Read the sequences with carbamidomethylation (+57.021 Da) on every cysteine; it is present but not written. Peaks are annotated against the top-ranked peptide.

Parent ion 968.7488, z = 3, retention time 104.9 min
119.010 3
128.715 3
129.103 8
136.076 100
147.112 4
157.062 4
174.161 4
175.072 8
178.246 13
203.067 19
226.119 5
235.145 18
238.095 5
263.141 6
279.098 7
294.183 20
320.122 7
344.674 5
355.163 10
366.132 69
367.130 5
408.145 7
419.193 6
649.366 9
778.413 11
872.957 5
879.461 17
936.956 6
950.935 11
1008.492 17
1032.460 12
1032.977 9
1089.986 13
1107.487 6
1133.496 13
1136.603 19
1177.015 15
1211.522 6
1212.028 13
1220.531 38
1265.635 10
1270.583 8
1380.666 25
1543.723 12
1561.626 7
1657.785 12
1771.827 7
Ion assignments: 147.112 -> y1 +K | 294.183 -> y2 +F | 649.366 -> y5 +NQL | 778.413 -> y6 +E | 879.461 -> y7 +T | 1008.492 -> y8 +E | 1136.603 -> y9 +K | 1265.635 -> y10 +E | 1380.666 -> y11 +D | 1543.723 -> y12 +Y | 1657.785 -> y13 +N | 1771.827 -> y14 +N | 950.935 -> y15²⁺ +E | 1032.460 -> y16²⁺ +Y | 1089.986 -> y17²⁺ +D | 1133.496 -> y18²⁺ +S | 1177.015 -> y19²⁺ +S | 1220.531 -> y20²⁺ +S | 203.067 -> b2 +SD | 366.132 -> b3 +Y | 129.103 -> y1-H2O | 1211.522 -> y20-H2O²⁺ | 1212.028 -> y20-NH3²⁺ | 175.072 -> a2 | 235.145 -> internal-YV-CO | 263.141 -> internal-YV | 279.098 -> internal-DY | 408.145 -> internal-DYE | 136.076 -> Y immonium
First choice: SDYVSSSDYENNYDEKETENQLFK
Chance of being right: 99%
Other candidates: none
PTMs: none
Precursor error: -0.4 ppm
Explained intensity: 83%
Bonds covered: 20 of 23
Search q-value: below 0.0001
Protein match: Vitellogenin-3 (vit-3, Q9N4J2)
Neutral mass: 2903.225 Da
Order not shown by the fragments: S1-D2, N20-L22

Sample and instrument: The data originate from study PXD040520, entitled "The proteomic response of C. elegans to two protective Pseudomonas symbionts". Sample organism: Caenorhabditis elegans. Sample details: material: whole body; genotype: wild type; treatment: Pseudomonas lurida MYb11; time: 12 h post L4 (young adult); medium: peptone-free medium plates. Protease: trypsin. Precursors were fragmented using HCD; instrument: Orbitrap Fusion Lumos.